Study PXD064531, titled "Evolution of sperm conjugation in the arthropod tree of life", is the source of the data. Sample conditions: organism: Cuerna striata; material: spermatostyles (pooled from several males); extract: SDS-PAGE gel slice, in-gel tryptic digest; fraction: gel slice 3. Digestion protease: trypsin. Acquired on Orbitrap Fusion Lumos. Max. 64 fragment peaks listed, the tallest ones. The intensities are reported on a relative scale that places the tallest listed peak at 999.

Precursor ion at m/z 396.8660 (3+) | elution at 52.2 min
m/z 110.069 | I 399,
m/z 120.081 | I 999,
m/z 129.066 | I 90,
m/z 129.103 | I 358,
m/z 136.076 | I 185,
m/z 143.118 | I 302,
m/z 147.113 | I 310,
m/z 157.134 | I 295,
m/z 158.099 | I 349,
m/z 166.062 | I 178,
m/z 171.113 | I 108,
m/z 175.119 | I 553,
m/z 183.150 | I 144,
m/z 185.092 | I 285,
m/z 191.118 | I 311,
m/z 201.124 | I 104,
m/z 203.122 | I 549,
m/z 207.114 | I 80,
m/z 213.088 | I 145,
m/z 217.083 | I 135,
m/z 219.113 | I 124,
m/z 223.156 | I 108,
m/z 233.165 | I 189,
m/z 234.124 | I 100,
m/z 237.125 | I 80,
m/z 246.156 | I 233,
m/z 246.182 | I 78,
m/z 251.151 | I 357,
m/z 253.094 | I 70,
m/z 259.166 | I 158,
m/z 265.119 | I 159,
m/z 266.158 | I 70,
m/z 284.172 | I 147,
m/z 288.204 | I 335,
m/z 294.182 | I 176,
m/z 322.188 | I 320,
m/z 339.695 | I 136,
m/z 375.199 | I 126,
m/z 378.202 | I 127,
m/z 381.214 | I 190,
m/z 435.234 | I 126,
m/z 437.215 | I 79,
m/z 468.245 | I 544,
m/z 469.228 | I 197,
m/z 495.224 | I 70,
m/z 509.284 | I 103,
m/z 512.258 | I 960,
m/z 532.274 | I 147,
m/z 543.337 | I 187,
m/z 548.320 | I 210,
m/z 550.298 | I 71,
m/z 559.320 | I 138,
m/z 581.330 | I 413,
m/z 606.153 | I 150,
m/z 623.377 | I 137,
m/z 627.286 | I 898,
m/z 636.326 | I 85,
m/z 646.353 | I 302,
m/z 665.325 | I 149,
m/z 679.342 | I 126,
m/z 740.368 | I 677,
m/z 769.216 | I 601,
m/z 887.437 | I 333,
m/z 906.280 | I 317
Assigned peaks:
| m/z | ion |
|---|---|
| 120.081 | imm(F) |
| 175.119 | y1 |
| 203.122 | a2 |
| 246.156 | y2 |
| 375.199 | y3 |
| 495.224 | IDHE internal |
| 512.258 | y4 |
| 627.286 | y5 |
| 740.368 | y6 |
| 887.437 | y7 |
Sequences that fit:
#1 MVAFIDHEAR, high
Modified residues: none; Formula: C52H81N15O15S; Theoretical neutral mass: 1187.5757 Da; Mass error: +0.4 ppm; Bonds covered: 7 of 9; From protein: V-type proton ATPase subunit E (g.12330, A0A1B6G9R7); Precursor neutral mass: 1187.576 Da; Order not shown by the fragments: M1-A3